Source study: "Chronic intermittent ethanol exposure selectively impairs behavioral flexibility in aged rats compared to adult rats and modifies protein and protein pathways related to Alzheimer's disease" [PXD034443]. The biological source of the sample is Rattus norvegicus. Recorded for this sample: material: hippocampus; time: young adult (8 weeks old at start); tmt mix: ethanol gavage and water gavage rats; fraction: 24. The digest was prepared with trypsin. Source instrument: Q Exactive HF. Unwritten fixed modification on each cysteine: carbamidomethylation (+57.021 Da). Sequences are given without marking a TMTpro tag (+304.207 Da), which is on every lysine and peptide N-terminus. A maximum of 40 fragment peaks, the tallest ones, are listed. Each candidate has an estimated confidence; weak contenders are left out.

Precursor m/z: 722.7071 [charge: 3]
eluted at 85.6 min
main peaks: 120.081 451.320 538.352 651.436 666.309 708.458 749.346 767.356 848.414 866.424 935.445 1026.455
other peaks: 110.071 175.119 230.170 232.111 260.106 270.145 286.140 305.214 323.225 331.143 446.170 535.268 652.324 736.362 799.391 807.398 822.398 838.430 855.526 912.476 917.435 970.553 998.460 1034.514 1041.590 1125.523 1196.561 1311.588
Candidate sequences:
  DDMTVCVADFGLSK (99%)
Theoretical neutral mass: 2165.0994 Da
Precursor error: +0.0 ppm
Share of listed intensity explained: 81%
Bonds covered: 12 of 13
Protein: Tyrosine-protein kinase Mer (Mertk, P57097)
Protein's organism: Rattus norvegicus
Precursor neutral mass: 2165.099 Da
Ions assigned:
imm. F	120.081
int(VC-CO)	232.111
int(VC)	260.106
int(VAD)	286.140
cleaved tag	305.214
int(CVA)	331.143
int(CVAD)	446.170
y1	451.320
b2	535.268
y2	538.352
y3	651.436
b3	666.309
y4	708.458
b4-H2O	749.346
b4	767.356
a5	838.430
b5-H2O	848.414
y5	855.526
b5	866.424
y6	970.553
a6	998.460
b6	1026.455
y7	1041.590
b7	1125.523
b8	1196.561
b9	1311.588